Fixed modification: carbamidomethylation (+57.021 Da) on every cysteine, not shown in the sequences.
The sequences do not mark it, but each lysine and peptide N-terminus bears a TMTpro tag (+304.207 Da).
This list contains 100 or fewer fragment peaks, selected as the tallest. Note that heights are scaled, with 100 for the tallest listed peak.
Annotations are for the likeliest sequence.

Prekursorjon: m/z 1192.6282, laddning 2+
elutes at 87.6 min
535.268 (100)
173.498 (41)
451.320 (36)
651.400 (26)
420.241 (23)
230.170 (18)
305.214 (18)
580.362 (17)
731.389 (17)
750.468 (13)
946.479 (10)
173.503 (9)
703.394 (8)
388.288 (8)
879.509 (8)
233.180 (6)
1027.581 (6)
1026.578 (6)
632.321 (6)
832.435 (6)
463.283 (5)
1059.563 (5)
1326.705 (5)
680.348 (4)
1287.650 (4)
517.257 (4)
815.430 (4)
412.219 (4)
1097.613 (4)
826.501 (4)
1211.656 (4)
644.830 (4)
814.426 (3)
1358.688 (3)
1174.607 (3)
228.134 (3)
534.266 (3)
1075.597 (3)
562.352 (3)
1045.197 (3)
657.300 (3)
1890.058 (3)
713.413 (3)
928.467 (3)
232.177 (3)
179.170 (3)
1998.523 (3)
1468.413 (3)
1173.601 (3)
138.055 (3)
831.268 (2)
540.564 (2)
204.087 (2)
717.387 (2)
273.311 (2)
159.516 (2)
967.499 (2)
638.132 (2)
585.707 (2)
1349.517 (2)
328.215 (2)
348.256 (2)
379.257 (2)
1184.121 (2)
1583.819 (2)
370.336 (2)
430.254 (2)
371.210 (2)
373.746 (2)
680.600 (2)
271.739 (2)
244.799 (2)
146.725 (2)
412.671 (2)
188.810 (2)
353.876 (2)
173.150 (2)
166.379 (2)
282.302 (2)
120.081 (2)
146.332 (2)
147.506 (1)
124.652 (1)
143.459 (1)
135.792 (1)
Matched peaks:
451.320	y(1) +K
580.362	y(2) +E
651.400	y(3) +A
750.468	y(4) +V
879.509	y(5) +E
1026.578	y(6) +F
1097.613	y(7) +A
1211.656	y(8) +N
420.241	b(1) +D
535.268	b(2) +D
632.321	b(3) +P
731.389	b(4) +V
832.435	b(5) +T
946.479	b(6) +N
1059.563	b(7) +L
1173.601	b(8) +N
1287.650	b(9) +N
1358.688	b(10) +A
562.352	y(2)-H2O
517.257	b(2)-H2O
814.426	b(5)-H2O
928.467	b(6)-H2O
703.394	a(4)
1184.121	p-NH3²⁺
228.134	internal NL
412.219	internal PVTN
120.081	imm. F
305.214	cleaved tag
1027.581	y(6)+i
1174.607	b(8)+i
Plausible peptides:
#1 DDPVTNLNNAFEVAEK (confident)
Molecular formula: C92[13C]14H168N22[15N]4O35; Calculated mass: 2383.2516 Da; Share of listed intensity explained: 63%; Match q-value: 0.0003; Measured neutral mass: 2383.242 Da

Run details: This one is from Rattus norvegicus. The sample: material: whole brain. Proteins were proteolysed with trypsin. Tandem mass spectra were obtained on Orbitrap Fusion by means of HCD fragmentation.